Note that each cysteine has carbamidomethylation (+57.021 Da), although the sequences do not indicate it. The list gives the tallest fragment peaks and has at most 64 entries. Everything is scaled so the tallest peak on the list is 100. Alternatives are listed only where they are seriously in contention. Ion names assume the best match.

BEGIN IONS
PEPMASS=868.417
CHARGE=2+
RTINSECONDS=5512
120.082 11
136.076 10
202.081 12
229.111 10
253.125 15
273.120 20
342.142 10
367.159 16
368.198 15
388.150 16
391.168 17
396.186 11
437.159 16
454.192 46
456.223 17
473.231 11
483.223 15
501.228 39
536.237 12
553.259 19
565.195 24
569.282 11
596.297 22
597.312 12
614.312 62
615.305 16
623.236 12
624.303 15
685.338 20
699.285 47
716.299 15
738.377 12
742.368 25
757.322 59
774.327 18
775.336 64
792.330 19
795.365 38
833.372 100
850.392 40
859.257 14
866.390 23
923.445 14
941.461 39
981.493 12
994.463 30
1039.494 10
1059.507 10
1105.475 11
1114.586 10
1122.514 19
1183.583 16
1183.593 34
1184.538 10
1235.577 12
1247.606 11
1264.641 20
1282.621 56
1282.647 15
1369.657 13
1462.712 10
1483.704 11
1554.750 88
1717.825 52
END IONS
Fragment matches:
| m/z | ion |
|---|---|
| 367.159 | y3 +NAY |
| 454.192 | y4 +S |
| 553.259 | y5 +V |
| 624.303 | y6 +A |
| 795.365 | y8 +GN |
| 866.390 | y9 +A |
| 994.463 | y10 +Q |
| 1122.514 | y11 +Q |
| 1235.577 | y12 +L |
| 1462.712 | y15 +GGL |
| 388.150 | b5 |
| 501.228 | b6 +L |
| 614.312 | b7 +L |
| 742.368 | b8 +Q |
| 941.461 | b10 +QA |
| 1183.583 | b13 +GNA |
| 1282.647 | b14 +V |
| 1369.657 | b15 +S |
| 1483.704 | b16 +N |
| 1554.750 | b17 +A |
| 437.159 | y4-NH3 |
| 536.237 | y5-NH3 |
| 1105.475 | y11-NH3 |
| 483.223 | b6-H2O |
| 596.297 | b7-H2O |
| 923.445 | b10-H2O |
| 1264.641 | b14-H2O |
| 473.231 | a6 |
| 202.081 | int(SN) |
| 273.120 | int(SNA) |
| 136.076 | immonium Y |
Peptide call: DSAGGLLQQAGNAVSNAY
Confidence in the match: 99%
Formula: C72H114N22O28 | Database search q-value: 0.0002 | Specificity: one end was not made by the enzyme | Order not fixed by the main ion series: D1-A3, G11-N12

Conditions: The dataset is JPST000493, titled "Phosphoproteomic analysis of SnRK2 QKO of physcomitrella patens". Sample details: organism: Physcomitrella patens. Protein digestion was performed with trypsin. The peptides were measured on TripleTOF 5600.